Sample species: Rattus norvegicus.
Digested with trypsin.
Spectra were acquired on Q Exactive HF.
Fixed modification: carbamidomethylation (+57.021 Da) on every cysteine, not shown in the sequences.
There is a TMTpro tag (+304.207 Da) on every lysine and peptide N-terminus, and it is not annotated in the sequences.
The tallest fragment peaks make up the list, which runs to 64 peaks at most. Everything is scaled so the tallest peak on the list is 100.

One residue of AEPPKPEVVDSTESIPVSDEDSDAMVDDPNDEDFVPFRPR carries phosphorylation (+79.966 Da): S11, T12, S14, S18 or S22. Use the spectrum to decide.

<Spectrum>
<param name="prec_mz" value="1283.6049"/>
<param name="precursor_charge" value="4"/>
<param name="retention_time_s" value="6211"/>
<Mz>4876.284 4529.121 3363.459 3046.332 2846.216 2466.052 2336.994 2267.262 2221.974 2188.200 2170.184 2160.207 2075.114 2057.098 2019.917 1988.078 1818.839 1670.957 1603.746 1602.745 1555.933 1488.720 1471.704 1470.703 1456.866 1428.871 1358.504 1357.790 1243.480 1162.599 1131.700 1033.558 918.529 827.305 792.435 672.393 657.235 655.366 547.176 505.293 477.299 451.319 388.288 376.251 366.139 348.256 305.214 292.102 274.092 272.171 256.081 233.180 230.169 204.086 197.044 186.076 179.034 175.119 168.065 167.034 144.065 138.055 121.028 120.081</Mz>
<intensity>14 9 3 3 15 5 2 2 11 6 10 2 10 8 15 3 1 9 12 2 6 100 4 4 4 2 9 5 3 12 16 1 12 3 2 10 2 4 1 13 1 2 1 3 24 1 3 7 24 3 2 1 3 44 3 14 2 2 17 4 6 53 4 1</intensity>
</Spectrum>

Checked against b14 at 2075.114 and b15 at 2188.200: S18 fits, no fit for S14. With the modification on S18 there is a fit to y20 at 2336.994 and y21 at 2466.052; with it on S22 there is not. The evidence from b13 at 1988.078, b14 at 2075.114 and b15 at 2188.200 fits S18 and not T12. S18 is the site: AEPPKPEVVDSTESIPVS(ph)DEDSDAMVDDPNDEDFVPFRPR.

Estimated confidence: highly likely, 95%
Peak identities: 120.081 imm(F), 175.119 y1, 272.171 y2, 305.214 intact tag, 348.256 a1, 376.251 b1, 477.299 a2, 505.293 b2, 655.366 y5-17, 672.393 y5, 918.529 y7, 1033.558 y8, 1131.700 b5, 1162.599 y9, 1357.790 b7, 1428.871 a8, 1456.866 b8, 1470.703 y12-18, 1471.704 y12-17, 1488.720 y12, 1555.933 b9, 1603.746 y13, 1670.957 b10, 1988.078 b13, 2019.917 y17, 2057.098 b14-18, 2075.114 b14, 2160.207 a15, 2170.184 b15-18, 2188.200 b15, 2221.974 y19, 2336.994 y20, 2466.052 y21, 2846.216 y25-98, 3046.332 y27-98, 3363.459 y30-98, 4529.121 y38-98